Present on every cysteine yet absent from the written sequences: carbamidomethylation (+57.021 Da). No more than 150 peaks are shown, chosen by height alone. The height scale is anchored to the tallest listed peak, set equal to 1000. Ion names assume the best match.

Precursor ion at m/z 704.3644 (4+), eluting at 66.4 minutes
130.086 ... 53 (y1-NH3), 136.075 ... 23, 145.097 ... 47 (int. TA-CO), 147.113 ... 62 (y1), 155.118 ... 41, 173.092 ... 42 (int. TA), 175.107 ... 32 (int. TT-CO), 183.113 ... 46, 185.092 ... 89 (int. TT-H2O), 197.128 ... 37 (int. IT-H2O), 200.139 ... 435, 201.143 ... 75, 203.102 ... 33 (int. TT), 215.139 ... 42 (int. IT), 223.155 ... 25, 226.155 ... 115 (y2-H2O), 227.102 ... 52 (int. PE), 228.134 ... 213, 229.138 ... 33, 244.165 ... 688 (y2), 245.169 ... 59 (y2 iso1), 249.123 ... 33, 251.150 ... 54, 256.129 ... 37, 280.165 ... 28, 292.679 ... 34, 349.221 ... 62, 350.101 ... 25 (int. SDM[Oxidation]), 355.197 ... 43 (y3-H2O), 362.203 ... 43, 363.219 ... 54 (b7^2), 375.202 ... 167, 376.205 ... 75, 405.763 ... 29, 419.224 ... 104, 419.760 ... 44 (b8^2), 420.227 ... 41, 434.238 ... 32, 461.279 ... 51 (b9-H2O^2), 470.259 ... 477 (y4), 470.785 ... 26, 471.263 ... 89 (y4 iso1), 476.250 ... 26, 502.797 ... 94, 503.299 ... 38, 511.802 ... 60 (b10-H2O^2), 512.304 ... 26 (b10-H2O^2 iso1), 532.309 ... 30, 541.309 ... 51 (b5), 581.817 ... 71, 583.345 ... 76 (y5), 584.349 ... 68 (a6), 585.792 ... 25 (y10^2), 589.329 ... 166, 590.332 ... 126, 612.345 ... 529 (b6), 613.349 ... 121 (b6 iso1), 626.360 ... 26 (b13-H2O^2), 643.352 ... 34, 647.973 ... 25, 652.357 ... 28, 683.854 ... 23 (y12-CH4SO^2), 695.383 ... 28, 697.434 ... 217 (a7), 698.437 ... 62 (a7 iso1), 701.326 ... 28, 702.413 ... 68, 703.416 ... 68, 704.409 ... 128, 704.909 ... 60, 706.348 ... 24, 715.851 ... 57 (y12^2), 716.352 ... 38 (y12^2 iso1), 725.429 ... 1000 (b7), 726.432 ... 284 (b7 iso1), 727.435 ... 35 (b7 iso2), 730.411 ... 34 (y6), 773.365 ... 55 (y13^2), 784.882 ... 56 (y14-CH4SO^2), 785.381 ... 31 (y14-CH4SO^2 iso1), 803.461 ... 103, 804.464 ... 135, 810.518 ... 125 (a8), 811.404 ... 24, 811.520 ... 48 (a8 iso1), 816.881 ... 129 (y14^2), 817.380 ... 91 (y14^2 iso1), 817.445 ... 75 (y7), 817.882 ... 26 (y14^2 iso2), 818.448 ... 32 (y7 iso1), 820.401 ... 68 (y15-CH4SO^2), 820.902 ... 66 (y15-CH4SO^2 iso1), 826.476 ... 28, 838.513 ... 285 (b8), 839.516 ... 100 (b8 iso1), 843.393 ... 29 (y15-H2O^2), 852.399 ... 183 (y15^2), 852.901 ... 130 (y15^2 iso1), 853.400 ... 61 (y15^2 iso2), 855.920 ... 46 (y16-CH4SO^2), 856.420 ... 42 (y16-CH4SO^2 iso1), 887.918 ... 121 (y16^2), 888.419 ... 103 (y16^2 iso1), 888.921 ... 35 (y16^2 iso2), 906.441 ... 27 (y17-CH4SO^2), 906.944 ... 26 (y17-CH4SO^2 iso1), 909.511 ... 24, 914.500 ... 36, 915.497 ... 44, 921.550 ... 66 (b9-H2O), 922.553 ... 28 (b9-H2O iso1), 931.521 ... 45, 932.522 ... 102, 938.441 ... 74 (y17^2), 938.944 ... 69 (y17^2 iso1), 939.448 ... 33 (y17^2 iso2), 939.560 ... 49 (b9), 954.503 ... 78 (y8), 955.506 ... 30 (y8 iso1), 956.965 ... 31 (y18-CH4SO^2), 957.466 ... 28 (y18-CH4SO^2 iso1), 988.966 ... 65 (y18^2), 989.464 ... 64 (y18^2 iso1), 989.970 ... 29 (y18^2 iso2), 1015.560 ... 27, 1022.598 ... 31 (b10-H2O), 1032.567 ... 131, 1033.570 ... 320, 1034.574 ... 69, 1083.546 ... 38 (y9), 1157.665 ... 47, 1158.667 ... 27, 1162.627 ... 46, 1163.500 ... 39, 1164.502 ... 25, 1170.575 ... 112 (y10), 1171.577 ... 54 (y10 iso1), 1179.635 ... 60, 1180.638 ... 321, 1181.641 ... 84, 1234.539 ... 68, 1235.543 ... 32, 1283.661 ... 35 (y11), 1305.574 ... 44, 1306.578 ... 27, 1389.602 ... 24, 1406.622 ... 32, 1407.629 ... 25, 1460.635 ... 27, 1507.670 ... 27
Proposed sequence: VRDGIAIITTAASDM[Oxidation]LSEHSFIPEPK
ID confidence: firm
Alternatives: none close
PTMs: oxidation on M15 | Chemical formula: C123H200N32O41S | Explained intensity: 62% | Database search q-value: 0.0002 | Source protein: Glutamate receptor ionotropic, NMDA 2B (Grin2b, Q01097) | Protein's organism: Mus musculus | Neutral mass: 2813.428 Da | Order not shown by the fragments: V1-I5, P23-E24

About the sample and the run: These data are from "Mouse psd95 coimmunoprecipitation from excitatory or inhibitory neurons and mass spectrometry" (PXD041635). Taxon: Mus musculus. The sample: genotype: PSD95-GFP knock-in, Cre in vGAT inhibitory neurons; neuron type: inhibitory; extract: GFP nanobody pull-down of PSD95 complexes. enzyme=trypsin. MS2 spectra: HCD, acquired on LTQ.